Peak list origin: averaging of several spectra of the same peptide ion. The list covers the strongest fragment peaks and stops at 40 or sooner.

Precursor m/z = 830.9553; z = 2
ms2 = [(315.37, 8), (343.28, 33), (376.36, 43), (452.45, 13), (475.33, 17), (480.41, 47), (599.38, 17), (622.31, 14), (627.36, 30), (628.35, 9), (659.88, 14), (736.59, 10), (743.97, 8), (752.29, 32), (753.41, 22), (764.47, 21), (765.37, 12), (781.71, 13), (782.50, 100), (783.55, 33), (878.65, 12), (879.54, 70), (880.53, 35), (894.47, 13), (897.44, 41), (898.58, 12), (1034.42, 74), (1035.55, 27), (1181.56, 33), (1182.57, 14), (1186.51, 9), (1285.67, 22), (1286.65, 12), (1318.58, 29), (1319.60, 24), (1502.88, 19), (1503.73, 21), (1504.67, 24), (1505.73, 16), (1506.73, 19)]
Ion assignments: y4 (782.50), y6 (1034.42), b5 (879.54), b2 (480.41), y1 (376.36), y5 (897.44), b5 isotope (880.53), y4 isotope (783.55), y7 (1181.56), b1 (343.28), b3 (627.36), y8 (1318.58), y6 isotope (1035.55), y8 isotope (1319.60), b8 (1285.67), b4 (764.47), y2 (475.33), a3 (599.38), y3 (622.31), y8^2+ (659.88), y7 isotope (1182.57), a2 (452.45), b8 isotope (1286.65), b4 isotope (765.37), y5 isotope (898.58), b7 (1186.51), b3 isotope (628.35), a1 (315.37)
Sequences that fit:
1. [+229.1629]-LHFHDC[+57.0215]FVK[+229.1629] (confident, 99%)
PTMs: a TMT 6/10/11-plex tag on the N-terminus, carbamidomethylation on C6 and a TMT 6/10/11-plex tag on K9
Molecular formula: C72[13C]8H119N17[15N]2O17S
Order taken from the database: none

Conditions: The sample was obtained from Zea mays. Precursor fragmentation: CID. Low-resolution MS/MS; allow 0.5 m/z on fragment masses.